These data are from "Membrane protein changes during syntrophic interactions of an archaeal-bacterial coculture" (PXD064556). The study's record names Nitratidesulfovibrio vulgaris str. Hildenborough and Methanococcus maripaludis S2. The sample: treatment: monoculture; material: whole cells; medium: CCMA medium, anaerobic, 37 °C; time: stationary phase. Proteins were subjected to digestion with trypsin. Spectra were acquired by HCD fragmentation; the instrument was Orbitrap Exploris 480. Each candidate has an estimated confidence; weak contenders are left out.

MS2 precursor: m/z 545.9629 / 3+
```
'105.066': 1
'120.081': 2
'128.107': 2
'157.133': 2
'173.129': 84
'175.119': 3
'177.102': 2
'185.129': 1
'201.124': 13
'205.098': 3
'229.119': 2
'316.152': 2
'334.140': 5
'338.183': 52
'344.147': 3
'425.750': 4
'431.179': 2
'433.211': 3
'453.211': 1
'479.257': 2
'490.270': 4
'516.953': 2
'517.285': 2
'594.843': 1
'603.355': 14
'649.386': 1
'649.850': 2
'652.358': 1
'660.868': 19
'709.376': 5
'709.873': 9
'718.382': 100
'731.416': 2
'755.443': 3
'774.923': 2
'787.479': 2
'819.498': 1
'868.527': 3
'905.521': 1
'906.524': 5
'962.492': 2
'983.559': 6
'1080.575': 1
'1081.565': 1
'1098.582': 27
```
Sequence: SIDDLIEKIRDYR 99%
Monoisotopic mass: 1634.8628 Da | Precursor error: +2.5 ppm | Explained intensity: 81% | Bond coverage: 9 of 12 | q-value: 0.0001 | Protein match: Molybdenum cofactor biosynthesis protein:MoeA N-terminal region, domain I and II:MoeA C-terminal, domain IV (MMP0545, Q6LZS8) | Protein positions: 488-500 | Neutral mass: 1634.867 Da | Residues whose order the peaks leave open: K8-R10
Peaks accounted for: 175.12: y1+ +R; 338.18: y2+ +Y; 453.21: y3+ +D; 425.75: y6++ +KIR; 490.27: y7++ +E; 603.36: y9++ +LI; 660.87: y10++ +D; 718.38: y11++ +D; 479.26: y11+++; 774.92: y12++ +I; 516.95: y12+++; 201.12: b2+ +SI; 316.15: b3+ +D; 431.18: b4+ +D; 649.85: b11++; 594.84: y9-NH3++; 652.36: y10-NH3++; 709.38: y11-H2O++; 709.87: y11-NH3++; 173.13: a2+; 229.12: internal-ID; 344.15: internal-IDD; 517.29: y12+++ iso1